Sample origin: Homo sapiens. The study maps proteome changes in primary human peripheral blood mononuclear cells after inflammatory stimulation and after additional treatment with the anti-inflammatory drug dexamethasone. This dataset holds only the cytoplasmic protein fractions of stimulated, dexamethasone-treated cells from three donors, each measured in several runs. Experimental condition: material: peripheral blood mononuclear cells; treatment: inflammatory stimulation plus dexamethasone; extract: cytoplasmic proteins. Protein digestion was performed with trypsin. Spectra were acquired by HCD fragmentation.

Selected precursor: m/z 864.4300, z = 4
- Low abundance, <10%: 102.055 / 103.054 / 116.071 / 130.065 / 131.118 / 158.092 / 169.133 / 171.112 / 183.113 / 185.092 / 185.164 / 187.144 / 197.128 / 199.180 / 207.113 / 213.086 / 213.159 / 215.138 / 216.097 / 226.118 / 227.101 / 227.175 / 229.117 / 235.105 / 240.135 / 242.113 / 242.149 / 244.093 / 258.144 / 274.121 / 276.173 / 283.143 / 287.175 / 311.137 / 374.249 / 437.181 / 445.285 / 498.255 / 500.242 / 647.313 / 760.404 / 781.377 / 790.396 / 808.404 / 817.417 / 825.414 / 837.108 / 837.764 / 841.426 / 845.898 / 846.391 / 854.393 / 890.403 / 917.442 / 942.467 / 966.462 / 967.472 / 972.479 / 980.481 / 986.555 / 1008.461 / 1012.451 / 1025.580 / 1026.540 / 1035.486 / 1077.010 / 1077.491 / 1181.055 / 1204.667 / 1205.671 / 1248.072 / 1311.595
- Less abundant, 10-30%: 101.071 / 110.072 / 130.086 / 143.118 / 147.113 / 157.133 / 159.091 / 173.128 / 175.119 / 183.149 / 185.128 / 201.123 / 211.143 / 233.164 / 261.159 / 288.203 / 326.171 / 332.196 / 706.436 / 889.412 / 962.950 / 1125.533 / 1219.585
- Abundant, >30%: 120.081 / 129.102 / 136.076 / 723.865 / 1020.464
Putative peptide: LAFLLFKQ(+0.98)DQPIDFSEDARPSPC(+57.02)YQLAQR
Confidence in the match: possible
Other candidates: LAFLLFKQDQ(+0.98)PIDFSEDARPSPC(+57.02)YQLAQR (possible); LAFLLFKQDQPIDFSEDARPSPC(+57.02)YQLAQR as its M+1 isotope (unlikely)
From protein: Large ribosomal subunit protein mL38 (MRPL38, Q96DV4) | Protein's organism: Homo sapiens | Observed mass: 3453.691 Da
Peaks accounted for for the leading candidate: 101.071 imm(Q), 102.055 imm(E), 120.081 imm(F), 136.076 imm(Y), 157.133 a2, 158.092 y1-NH3, 175.119 y1, 183.149 int. PI-CO, 185.092 int. PS, 185.128 b2, 199.180 int. LL-CO, 201.123 int. ID-CO, 211.143 int. PI, 216.097 int. DQ-CO, 226.118 int. QP, 227.175 int. LL, 229.117 int. ID, 233.164 int. FL-CO, 242.149 int. QL, 244.093 int. DQ, 258.144 int. KQ(+0.98), 261.159 int. FL, 326.171 int. PID, 332.196 b3, 445.285 b4, 723.865 y12^2, 781.377 y13^2, 845.898 y14^2, 889.412 y15^2, 917.442 y23^3, 962.950 y16^2, 966.462 y24^3, 1020.464 y17^2, 1077.010 y18^2, 1125.533 y19^2, 1181.055 y20-NH3^2, 1205.671 b10, 1219.585 y10, 1311.595 y22^2